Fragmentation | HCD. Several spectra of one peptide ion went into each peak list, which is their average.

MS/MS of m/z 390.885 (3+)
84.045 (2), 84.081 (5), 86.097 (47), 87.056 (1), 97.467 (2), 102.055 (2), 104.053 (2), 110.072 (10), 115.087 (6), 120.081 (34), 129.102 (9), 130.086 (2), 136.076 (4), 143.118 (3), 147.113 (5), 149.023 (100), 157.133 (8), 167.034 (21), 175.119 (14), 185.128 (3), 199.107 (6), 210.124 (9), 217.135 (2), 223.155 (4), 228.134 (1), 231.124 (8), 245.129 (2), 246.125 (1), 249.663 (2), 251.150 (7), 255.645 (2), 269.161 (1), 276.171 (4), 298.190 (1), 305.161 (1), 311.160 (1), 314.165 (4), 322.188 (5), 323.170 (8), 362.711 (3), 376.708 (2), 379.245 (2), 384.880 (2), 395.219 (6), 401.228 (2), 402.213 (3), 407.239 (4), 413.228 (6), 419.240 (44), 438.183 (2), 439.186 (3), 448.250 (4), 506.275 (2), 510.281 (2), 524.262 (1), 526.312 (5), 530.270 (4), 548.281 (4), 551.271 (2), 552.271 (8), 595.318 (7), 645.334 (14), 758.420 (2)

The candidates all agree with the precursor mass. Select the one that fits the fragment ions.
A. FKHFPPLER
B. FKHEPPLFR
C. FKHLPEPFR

FKHLPEPFR, choice C. Totals of matched b and y ions: 5 for A, 6 for B and 12 for C.

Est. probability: 0.99
Assigned peaks: 175.119: y(1)+, 322.188: y(2)+, 419.240: y(3)+, 210.124: y(3)++, 548.281: y(4)+, 645.334: y(5)+, 323.170: y(5)++, 758.420: y(6)+, 276.171: b(2)+, 413.228: b(3)+, 526.312: b(4)+, 376.708: b(6)++, 305.161: y(2)-NH3+, 401.228: y(3)-H2O+, 402.213: y(3)-NH3+, 530.270: y(4)-H2O+, 314.165: y(5)-H2O++, 395.219: b(3)-H2O+, 384.880: p-H2O+++, 217.135: internal PF-CO, 223.155: internal HL-CO, 245.129: internal PF, 251.150: internal HL, 379.245: internal KHL, 84.045: E-H2O immonium, 84.081: K-NH3 immonium, 86.097: L/I immonium, 102.055: E immonium, 110.072: H immonium, 120.081: F immonium